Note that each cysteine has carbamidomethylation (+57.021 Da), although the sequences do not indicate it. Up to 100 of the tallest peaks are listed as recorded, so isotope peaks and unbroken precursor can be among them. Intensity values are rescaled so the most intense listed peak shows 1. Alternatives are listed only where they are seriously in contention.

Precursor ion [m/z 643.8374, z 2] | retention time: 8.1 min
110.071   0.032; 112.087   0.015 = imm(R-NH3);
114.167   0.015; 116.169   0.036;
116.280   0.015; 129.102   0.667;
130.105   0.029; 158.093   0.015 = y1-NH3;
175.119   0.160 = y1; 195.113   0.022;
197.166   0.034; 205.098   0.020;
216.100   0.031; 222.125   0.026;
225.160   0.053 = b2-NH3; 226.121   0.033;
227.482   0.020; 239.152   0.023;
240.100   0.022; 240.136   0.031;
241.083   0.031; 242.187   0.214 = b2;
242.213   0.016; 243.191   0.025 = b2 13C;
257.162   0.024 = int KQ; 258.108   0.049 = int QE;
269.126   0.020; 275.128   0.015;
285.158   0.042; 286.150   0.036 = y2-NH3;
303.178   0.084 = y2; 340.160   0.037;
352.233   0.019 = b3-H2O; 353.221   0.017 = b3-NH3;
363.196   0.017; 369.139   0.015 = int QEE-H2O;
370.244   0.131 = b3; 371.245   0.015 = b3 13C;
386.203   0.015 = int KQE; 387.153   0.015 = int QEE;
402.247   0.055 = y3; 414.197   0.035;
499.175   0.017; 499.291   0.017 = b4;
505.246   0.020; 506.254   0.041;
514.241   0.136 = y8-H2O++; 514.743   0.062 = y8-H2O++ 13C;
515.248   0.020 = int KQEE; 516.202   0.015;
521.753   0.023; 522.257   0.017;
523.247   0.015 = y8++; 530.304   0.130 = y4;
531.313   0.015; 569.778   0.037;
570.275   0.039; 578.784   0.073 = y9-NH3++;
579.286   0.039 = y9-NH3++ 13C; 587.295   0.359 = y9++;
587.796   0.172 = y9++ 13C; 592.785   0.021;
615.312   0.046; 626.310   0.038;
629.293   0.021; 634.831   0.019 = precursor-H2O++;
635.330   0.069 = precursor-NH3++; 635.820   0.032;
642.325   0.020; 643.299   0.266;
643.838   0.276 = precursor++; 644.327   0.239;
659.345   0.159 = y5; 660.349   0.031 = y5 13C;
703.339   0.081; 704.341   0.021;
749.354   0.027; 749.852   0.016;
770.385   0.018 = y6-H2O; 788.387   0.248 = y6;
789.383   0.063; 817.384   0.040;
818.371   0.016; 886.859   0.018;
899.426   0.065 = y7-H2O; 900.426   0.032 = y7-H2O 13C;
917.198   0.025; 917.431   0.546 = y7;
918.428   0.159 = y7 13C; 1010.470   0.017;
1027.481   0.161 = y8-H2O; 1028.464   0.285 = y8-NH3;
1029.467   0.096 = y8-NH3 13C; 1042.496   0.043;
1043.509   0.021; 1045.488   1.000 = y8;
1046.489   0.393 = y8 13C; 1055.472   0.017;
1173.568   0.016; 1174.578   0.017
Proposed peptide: LKQEEEQVQR
Est. probability: 0.99
Mods: none
Explained intensity: 68%
Bond coverage: 9 of 9
Source protein: Trichohyalin (TCHH, A0A3Q1LZM5)
Taxon: Bos taurus
Neutral mass: 1285.660 Da

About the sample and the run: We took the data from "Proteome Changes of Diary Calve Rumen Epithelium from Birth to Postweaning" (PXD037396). In terms of species, the sample is from Bos taurus. Conditions of this sample: strain: Holstein; material: rumen epithelium. The proteins had been digested by trypsin. MS instrument: Q Exactive HF | fragmentation: HCD.